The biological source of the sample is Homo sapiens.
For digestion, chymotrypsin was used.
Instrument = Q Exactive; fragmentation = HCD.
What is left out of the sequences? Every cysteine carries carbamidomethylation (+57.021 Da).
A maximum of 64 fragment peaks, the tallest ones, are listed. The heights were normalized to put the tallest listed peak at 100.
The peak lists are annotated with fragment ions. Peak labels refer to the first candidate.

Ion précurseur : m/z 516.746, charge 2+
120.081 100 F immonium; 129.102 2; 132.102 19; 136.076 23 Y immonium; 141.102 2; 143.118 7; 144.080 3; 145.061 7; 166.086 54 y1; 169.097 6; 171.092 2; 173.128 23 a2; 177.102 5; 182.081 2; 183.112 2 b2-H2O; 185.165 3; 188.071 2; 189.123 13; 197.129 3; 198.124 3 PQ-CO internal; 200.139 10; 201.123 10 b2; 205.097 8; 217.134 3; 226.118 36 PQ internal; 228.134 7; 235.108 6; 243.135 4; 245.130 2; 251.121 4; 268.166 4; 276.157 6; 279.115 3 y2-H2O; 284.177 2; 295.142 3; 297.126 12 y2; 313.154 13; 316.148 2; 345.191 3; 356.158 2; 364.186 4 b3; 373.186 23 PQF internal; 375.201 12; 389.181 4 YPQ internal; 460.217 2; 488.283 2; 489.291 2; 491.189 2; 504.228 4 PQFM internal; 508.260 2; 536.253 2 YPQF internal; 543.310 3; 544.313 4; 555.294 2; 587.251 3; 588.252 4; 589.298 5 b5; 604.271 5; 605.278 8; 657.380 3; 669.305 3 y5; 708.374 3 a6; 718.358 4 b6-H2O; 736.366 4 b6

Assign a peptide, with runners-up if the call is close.
1) SLYPQFMF (prob. 0.98)
Probably mixed in: NLFLPAVSGL, 2+, precursor 515.80. Ions: y1 132.102; y2 189.123; b2 228.134; y3 276.157; b3 375.201; b4 488.283; y6 543.310